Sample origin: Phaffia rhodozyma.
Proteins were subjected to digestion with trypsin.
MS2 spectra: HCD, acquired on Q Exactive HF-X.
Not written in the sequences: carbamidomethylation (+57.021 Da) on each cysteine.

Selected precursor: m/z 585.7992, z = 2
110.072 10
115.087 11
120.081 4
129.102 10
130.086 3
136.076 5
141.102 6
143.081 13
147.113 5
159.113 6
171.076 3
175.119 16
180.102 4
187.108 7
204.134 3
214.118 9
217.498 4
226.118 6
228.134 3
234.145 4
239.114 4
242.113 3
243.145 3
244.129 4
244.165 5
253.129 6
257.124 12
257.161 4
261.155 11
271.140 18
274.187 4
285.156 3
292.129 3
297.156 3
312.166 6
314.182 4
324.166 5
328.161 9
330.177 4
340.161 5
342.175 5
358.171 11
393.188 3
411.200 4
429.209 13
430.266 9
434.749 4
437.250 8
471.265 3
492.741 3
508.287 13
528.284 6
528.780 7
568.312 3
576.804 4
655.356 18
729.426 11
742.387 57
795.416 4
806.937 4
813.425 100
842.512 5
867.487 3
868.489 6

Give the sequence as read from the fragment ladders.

Precursor at m/z 585.7992 and 2+, hence neutral mass 1169.584 Da.

The y series goes from the C-terminus, and its starting value is water plus a proton (19.018):
y1 175.119: +156.101 = R
y2 274.187: +99.068 = V
y3 437.250: +163.063 = Y
y4 508.287: +71.037 = A
y5 655.356: +147.069 = F
y6 742.387: +87.031 = S
y7 813.425: +71.038 = A
Last y -> MH+ (whole peptide): 357.17 = residues not identified by this step

With a proton (1.007) as the starting point, the b ladder from the N-terminus reads:
b 358.171: +357.164 = residues not identified by this step
b 429.209: +71.038 = A

That gives <357.164>ASFAYVR; these steps do not settle the rest.

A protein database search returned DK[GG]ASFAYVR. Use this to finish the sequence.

The gap of 357.164 is DK[GG], calculated 357.165.
Its calculated mass is 1169.583 Da, and the precursor gives 1169.584.

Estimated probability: 0.99
Annotation: 120.081 immonium F | 136.076 immonium Y | 175.119 y1+ | 257.161 y2-NH3+ | 274.187 y2+ | 314.182 internal-K[GG]A | 330.177 a2+ | 340.161 b2-H2O+ | 358.171 b2+ | 411.200 b3-H2O+ | 429.209 b3+ | 437.250 y3+ | 508.287 y4+ | 528.284 y8++ | 655.356 y5+ | 742.387 y6+ | 795.416 y7-H2O+ | 813.425 y7+